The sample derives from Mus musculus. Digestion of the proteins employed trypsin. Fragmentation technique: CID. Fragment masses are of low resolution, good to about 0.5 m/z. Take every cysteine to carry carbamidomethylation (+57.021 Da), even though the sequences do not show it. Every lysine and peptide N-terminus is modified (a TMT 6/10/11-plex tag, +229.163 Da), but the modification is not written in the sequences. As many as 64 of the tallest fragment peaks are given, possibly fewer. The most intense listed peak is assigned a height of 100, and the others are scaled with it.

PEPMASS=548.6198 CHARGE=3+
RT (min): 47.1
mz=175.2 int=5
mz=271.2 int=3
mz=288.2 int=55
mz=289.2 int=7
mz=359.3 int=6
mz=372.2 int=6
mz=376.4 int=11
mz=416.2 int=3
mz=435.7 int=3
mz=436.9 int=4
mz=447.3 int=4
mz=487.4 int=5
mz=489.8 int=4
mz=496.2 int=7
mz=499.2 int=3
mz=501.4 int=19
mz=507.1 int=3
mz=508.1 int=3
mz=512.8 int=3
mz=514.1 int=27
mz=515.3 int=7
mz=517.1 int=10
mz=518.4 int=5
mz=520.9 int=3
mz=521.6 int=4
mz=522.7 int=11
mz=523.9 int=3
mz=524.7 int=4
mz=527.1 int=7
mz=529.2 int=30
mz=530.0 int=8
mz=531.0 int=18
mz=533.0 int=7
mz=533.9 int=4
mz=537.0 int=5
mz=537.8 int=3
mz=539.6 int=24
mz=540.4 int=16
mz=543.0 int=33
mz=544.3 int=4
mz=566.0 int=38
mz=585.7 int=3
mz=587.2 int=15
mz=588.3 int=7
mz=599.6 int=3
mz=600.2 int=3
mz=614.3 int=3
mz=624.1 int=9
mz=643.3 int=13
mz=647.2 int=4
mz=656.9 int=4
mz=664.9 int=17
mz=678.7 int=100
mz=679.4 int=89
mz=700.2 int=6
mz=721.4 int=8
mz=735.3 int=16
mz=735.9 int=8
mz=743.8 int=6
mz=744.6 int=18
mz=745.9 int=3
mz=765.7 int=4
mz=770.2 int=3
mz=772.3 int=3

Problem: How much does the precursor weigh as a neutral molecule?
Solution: In daltons, 1642.838, from (m/z − 1.00728) × 3.

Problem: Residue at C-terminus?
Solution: Arginine, symbol R.

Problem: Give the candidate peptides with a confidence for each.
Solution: ELDREEEPELR
Estimated probability: 0.99

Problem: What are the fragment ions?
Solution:
| m/z | ion |
|---|---|
| 175.2 | y1 |
| 288.2 | y2 |
| 359.3 | b1 |
| 501.4 | b6++ |
| 514.1 | y4 |
| 529.2 | y8++ |
| 543.0 | p-H2O+++ |
| 566.0 | b7++ |
| 587.2 | b3 |
| 588.3 | b3 isotope |
| 643.3 | y5 or y10++ |
| 678.7 | b9++ |
| 735.3 | b10++ |
| 772.3 | y6 |

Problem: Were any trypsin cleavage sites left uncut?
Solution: Missed after R4; count 1.

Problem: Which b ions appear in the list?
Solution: b1, b3, b6, b7, b9 and b10.

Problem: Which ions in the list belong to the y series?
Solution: y1, y2, y4, y6 and y8.